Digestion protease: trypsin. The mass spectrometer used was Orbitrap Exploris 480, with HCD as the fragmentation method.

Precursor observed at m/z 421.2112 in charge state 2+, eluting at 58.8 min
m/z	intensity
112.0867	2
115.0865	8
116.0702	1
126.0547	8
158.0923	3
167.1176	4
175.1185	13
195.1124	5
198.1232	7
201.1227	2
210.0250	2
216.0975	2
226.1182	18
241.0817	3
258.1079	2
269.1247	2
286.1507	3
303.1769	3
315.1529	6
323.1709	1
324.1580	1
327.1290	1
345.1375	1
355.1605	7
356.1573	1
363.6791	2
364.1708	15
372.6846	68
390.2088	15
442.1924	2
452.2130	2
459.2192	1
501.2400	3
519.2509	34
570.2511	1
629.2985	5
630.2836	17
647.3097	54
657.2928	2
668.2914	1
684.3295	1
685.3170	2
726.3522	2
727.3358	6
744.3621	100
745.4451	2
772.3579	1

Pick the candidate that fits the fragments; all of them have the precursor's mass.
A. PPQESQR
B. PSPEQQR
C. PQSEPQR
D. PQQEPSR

It is A, PPQESQR. Compare the matched b and y ions: 11 for A, 4 for B, 6 for C and 4 for D.

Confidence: 99%
Peak assignments: imm(R-NH3) 112.0867, y1-NH3+ 158.0923, a2+ 167.1176, y1+ 175.1185, b2+ 195.1124, PQ-CO internal 198.1232, SQ internal 216.0975, PQ internal 226.1182, QE internal 258.1079, y2-NH3+ 286.1507, y2+ 303.1769, y5-H2O++ 315.1529, b3+ 323.1709, y5++ 324.1580, QES-H2O internal 327.1290, QES internal 345.1375, PQE internal 355.1605, y6-H2O++ 363.6791, y6-NH3++ 364.1708, y6++ 372.6846, y3+ 390.2088, PQES internal 442.1924, b4+ 452.2130, y4-H2O+ 501.2400, y4+ 519.2509, PQESQ internal 570.2511, y5-H2O+ 629.2985, y5-NH3+ 630.2836, y5+ 647.3097, y6-H2O+ 726.3522, y6-NH3+ 727.3358, y6+ 744.3621